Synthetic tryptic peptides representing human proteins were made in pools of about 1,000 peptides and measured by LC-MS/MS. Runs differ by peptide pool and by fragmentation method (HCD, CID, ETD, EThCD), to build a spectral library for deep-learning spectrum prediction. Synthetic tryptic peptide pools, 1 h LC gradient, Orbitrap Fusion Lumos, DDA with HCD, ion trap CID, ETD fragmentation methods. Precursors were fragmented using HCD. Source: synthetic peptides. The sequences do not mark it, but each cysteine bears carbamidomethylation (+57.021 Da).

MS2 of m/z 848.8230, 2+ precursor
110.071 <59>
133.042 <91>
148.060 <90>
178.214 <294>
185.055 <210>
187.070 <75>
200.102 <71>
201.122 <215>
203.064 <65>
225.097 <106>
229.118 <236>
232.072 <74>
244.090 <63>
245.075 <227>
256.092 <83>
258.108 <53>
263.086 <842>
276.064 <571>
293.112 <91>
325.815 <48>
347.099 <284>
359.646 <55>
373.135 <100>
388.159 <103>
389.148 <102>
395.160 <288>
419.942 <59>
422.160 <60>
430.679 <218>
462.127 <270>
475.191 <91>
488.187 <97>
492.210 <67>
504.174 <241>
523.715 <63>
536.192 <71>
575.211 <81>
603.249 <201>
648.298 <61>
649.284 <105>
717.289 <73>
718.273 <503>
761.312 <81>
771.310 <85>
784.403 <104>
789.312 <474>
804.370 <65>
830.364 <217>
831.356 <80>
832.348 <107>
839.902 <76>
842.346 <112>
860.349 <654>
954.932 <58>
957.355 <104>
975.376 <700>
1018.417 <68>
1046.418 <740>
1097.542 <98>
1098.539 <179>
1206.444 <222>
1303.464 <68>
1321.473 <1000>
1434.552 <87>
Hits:
  HSYSQDAADACDIDE | firm
Modified residues: only the fixed ones
Chemical formula: C67H97N19O31S
Calculated mass: 1695.6319 Da
Precursor error: -0.2 ppm
Matched intensity: 81%
Cleavages seen: 13 of 14
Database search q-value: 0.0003
Measured neutral mass: 1695.631 Da
Peak assignments:
m/z 148.06: y1
m/z 263.09: y2
m/z 225.10: b2
m/z 388.16: b3
m/z 475.19: b4
m/z 603.25: b5
m/z 718.27: b6
m/z 789.31: b7
m/z 395.16: b7^2+
m/z 860.35: b8
m/z 430.68: b8^2+
m/z 975.38: b9
m/z 488.19: b9^2+
m/z 1046.42: b10
m/z 523.72: b10^2+
m/z 1206.44: b11
m/z 1321.47: b12
m/z 1434.55: b13
m/z 245.08: y2-H2O
m/z 771.31: b7-H2O
m/z 842.35: b8-H2O
m/z 422.16: b8-NH3^2+
m/z 957.36: b9-H2O
m/z 1303.46: b12-H2O
m/z 761.31: a7
m/z 832.35: a8
m/z 1018.42: a10
m/z 187.07: internal DA
m/z 201.12: internal DI-CO
m/z 229.12: internal DI
m/z 232.07: internal AC
m/z 244.09: internal QD
m/z 258.11: internal DAA
m/z 276.06: internal CD
m/z 347.10: internal DAC
m/z 373.14: internal DAAD
m/z 389.15: internal CDI
m/z 462.13: internal DACD
m/z 504.17: internal CDID
m/z 110.07: imm H
m/z 133.04: imm C(cam)